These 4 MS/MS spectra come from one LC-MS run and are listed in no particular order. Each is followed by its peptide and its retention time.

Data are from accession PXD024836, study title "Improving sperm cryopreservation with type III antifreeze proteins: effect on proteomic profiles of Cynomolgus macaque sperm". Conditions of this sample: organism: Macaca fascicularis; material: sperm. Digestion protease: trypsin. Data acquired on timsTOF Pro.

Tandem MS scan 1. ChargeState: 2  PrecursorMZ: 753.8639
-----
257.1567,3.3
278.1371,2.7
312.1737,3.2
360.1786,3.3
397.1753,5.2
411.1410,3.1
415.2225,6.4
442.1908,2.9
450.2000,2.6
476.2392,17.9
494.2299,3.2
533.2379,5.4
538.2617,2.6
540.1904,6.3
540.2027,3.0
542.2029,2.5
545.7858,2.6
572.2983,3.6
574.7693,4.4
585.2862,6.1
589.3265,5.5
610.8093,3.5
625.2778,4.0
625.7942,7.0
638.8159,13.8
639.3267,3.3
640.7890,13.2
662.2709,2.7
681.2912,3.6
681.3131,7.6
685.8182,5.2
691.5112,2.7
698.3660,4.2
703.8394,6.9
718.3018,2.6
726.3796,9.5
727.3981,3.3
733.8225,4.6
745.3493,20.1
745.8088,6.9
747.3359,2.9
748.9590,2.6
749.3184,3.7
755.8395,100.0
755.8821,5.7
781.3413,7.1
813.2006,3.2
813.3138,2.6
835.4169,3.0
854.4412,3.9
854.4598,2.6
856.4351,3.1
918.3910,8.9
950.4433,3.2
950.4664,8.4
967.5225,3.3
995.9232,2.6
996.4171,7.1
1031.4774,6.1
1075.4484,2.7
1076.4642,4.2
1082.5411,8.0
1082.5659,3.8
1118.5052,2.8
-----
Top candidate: TEGHDLQHISNQK, 99%
Matched peaks:
ion	m/z
y4	476.2392
y5	589.3265
y6	726.3796
y7	854.4412
y8	967.5225
y9	1082.5659
y11++	638.8159
b5	540.2027
b7	781.3413
b8	918.3910
b9	1031.4774
b10	1118.5052
y2-H2O	257.1567
y5-NH3	572.2983
p-NH3++	745.3493
int. HDLQ	494.2299
RT (min): 17.5

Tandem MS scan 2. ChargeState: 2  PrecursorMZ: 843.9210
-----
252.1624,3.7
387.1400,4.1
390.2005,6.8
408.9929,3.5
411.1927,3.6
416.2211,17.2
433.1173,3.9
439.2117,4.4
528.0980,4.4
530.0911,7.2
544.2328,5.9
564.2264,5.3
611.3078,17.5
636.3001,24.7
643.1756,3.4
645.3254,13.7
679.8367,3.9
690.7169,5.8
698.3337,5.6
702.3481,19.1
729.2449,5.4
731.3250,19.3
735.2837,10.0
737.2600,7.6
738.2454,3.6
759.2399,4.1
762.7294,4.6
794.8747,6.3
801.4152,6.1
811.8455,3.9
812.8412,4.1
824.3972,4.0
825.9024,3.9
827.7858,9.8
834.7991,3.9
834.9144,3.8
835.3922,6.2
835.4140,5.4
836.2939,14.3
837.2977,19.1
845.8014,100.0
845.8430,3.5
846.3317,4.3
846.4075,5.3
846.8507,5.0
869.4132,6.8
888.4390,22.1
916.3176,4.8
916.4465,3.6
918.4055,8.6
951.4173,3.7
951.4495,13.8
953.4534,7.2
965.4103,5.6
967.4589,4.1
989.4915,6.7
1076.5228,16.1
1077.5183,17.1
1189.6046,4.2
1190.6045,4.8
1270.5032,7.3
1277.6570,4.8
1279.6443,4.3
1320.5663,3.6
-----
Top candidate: GPQQSISTSVGPSASQR, 99%
Matched peaks:
ion	m/z
y3	390.2005
y6	645.3254
y7	702.3481
y8	801.4152
y9	888.4390
y10	989.4915
y11	1076.5228
y12	1189.6046
b4	411.1927
b6	611.3078
b7	698.3337
p-H2O++	834.9144
p-NH3++	835.3922
p-H2O++ 13C	835.4140
y11 13C	1077.5183
y12 13C	1190.6045
RT (min): 13.2

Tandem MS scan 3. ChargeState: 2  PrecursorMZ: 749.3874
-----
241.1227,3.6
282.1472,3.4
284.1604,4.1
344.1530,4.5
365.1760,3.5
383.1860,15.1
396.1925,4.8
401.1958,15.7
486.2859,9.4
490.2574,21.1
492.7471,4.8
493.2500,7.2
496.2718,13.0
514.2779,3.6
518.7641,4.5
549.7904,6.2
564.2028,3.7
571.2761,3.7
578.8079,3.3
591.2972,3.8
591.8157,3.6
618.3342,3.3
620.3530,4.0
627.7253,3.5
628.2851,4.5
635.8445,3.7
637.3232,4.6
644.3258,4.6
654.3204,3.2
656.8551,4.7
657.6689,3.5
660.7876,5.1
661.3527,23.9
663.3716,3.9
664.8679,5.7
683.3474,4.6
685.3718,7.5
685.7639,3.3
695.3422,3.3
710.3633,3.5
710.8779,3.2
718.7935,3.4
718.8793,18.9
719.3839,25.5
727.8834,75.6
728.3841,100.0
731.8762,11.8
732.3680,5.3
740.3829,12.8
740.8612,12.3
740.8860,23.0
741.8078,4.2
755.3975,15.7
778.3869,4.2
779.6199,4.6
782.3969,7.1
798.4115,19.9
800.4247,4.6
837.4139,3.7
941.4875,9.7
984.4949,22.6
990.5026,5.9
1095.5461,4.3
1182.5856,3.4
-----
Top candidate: EGLTLWHK(carb)SQQK, 90%
Matched peaks:
ion	m/z
y4	490.2574
y5	661.3527
y6	798.4115
y7	984.4949
y7++	492.7471
b4	401.1958
b5	514.2779
b7	837.4139
b9	1095.5461
y5-NH3	644.3258
y9-NH3++	591.2972
b4-H2O	383.1860
b5-H2O	496.2718
b8-H2O	990.5026
a5	486.2859
p-H2O++	740.3829
p-NH3++	740.8612
int. SQQ	344.1530
int. HK(carb)S	396.1925
p-H2O++ 13C	740.8860
RT (min): 21.8

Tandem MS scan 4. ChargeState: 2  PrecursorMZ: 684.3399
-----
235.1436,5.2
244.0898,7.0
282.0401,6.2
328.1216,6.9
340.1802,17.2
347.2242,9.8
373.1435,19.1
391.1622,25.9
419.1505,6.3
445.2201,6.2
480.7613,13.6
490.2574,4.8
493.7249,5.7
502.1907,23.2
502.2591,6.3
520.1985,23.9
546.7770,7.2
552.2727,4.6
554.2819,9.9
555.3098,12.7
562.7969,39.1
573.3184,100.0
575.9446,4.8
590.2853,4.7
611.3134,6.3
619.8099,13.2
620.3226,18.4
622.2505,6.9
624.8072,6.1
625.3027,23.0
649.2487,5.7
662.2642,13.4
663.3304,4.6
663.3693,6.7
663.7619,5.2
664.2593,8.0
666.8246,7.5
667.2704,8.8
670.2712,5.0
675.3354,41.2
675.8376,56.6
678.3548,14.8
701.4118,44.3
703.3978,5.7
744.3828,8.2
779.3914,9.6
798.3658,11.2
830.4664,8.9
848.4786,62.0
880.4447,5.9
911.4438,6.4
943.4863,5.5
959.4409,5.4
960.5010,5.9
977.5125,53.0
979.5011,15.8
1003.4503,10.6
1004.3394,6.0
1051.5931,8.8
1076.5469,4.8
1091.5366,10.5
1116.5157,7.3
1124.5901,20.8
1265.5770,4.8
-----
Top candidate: ENFEFKPELSK, 99%
Matched peaks:
ion	m/z
y3	347.2242
y5	573.3184
y6	701.4118
y7	848.4786
y8	977.5125
y9	1124.5901
y9++	562.7969
b2	244.0898
b3	391.1622
b4	520.1985
b5	667.2704
y5-H2O	555.3098
y7-H2O	830.4664
y8-NH3	960.5010
y9-NH3++	554.2819
b3-H2O	373.1435
b4-H2O	502.1907
b5-H2O	649.2487
b8-H2O	1003.4503
b9-H2O	1116.5157
p-H2O++	675.3354
int. PEL	340.1802
int. EFKP	502.2591
int. FEFK	552.2727
p-H2O++ 13C	675.8376
RT (min): 36.3